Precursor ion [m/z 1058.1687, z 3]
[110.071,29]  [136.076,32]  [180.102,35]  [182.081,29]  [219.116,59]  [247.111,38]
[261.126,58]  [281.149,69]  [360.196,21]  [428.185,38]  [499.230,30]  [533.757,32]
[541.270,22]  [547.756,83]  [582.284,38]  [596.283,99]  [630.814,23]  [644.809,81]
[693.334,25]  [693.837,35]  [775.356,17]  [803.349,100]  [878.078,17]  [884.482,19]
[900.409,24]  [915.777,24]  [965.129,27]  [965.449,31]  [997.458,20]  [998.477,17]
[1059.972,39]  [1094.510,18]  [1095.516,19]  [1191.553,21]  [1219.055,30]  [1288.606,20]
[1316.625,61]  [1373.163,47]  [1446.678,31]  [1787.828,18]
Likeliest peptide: YGPQYGHPPPPPPPPEYGPHADSPVLM[Oxidation]VY
Estimated probability: 0.90
Monoisotopic mass: 3171.4800 Da
Precursor error: +1.3 ppm
Intensity explained: 77%
Bond coverage: 11 of 28
Protein match: Heterogeneous nuclear ribonucleoprotein L (HNRNPL, P14866)
Residues: 359-387
Matched peaks: 803.349 b7 | 596.283 b11^2+ | 547.756 b10^2+ | 644.809 b12^2+ | 281.149 y2 | 1316.625 b25^2+ | 219.116 int(M[Oxidation]V-CO) | 261.126 int(LM[Oxidation]) | 1373.163 b26^2+ | 247.111 int(M[Oxidation]V) | 428.185 y3 | 693.837 b13^2+ isotope | 136.076 imm(Y) | 1446.678 b27^2+ | 499.230 b9^2+ | 182.081 y1 | 110.071 imm(H) | 693.334 b13^2+ | 900.409 b8 | 541.270 y4 | 1191.553 b11 | 360.196 int(VLM[Oxidation]) | 1288.606 b12 | 997.458 b9 | 1095.516 b10 isotope | 1094.510 b10 | 1787.828 y16 | 775.356 a7

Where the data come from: The sample analysed here came from Homo sapiens. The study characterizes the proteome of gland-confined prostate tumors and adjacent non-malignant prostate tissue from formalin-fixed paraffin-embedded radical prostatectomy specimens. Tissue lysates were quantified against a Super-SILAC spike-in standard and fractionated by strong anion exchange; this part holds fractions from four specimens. The sample: material: prostate tissue (FFPE); method: Super-SILAC spike-in, Q Exactive; extract: whole cell protein extract, FASP, SAX fractionated. Fragmentation | HCD.